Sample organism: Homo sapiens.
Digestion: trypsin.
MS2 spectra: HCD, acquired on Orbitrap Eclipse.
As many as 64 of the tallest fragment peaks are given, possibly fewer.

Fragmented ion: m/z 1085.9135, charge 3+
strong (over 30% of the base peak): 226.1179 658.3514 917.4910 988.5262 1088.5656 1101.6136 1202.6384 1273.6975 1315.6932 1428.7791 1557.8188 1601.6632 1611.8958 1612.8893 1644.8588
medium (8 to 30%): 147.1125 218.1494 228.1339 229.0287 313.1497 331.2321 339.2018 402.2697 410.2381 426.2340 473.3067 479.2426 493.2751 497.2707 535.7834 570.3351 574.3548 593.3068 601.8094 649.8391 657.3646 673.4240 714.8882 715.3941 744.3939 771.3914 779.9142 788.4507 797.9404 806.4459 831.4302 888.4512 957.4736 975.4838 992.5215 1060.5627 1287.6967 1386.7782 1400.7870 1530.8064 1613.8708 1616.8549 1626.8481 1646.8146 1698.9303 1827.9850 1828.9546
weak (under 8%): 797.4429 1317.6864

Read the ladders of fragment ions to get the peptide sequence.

Precursor at m/z 1085.9135 and 3+, hence neutral mass 3254.719 Da.

Reading from the C-terminal end, the y series starts at water plus a proton (19.018):
y1 147.1125: +128.0947 = K
y2 218.1494: +71.0369 = A
y3 331.2321: +113.0827 = L/I
y4 402.2697: +71.0376 = A
y5 473.3067: +71.0370 = A
y6 574.3548: +101.0481 = T
y7 673.4240: +99.0692 = V
y8 788.4507: +115.0267 = D
y9 917.4910: +129.0403 = E
y10 988.5262: +71.0352 = A
y11 1101.6136: +113.0874 = L/I
y13 1273.6975: +172.0839 = tentatively A + T, order unknown
y14 1386.7782: +113.0807 = L/I
y16 1611.8958: +225.1176 = tentatively P + Q, order unknown
y17 1698.9303: +87.0345 = S
From the final y ion to the full peptide (MH+): 1556.80 = an unresolved gap

In the b series, reading runs from the N-terminus and begins at a proton (1.007):
b? 570.3351: +569.3278 = an unresolved gap
b? 657.3646: +87.0295 = S
b? 744.3939: +87.0293 = S
b? 831.4302: +87.0363 = S
b? 888.4512: +57.0210 = G
b? 975.4838: +87.0326 = S
b? 1088.5656: +113.0818 = L/I
b? 1315.6932: +227.1276 = tentatively A + R, or L/I + N, or Q + V, order unknown
b? 1428.7791: +113.0859 = L/I
b? 1557.8188: +129.0397 = E
b? 1644.8588: +87.0400 = S

So far the sequence reads {569.3278}SSSGSL{227.1276}LES{225.1176}L{172.0839}LAEDVTAALAK, with masses in place of the unread parts. Mass does not tell L from I, so L stands for either.

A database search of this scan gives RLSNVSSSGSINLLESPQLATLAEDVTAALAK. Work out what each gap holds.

RLSNV accounts for the 569.3278 gap (calc. 569.329).
NL accounts for the 227.1276 gap (calc. 227.127).
PQ accounts for the 225.1176 gap (calc. 225.111).
AT accounts for the 172.0839 gap (calc. 172.085).
The peptide's calculated mass is 3254.736 Da.

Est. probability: 0.99
Interpreted peaks:
147.1125: y1
218.1494: y2
331.2321: y3
402.2697: y4
473.3067: y5
574.3548: y6
673.4240: y7
788.4507: y8
917.4910: y9
988.5262: y10
1101.6136: y11
1273.6975: y13
1386.7782: y14
1611.8958: y16
806.4459: y16++
1698.9303: y17
570.3351: b5
657.3646: b6
744.3939: b7
831.4302: b8
888.4512: b9
975.4838: b10
1088.5656: b11
601.8094: b12++
1315.6932: b13
658.3514: b13++
1428.7791: b14
714.8882: b14++
1557.8188: b15
1644.8588: b16
797.4429: y16-H2O++
797.9404: y16-NH3++
957.4736: b10-H2O
479.2426: b10-H2O++
535.7834: b11-H2O++
649.8391: b13-NH3++
1626.8481: b16-H2O
1287.6967: a13
1400.7870: a14
1616.8549: a16
226.1179: int PQ
228.1339: int IN
313.1497: int SPQ
339.2018: int PQL
410.2381: int PQLA
426.2340: int SPQL
715.3941: b14++ 13C
1612.8893: y16 13C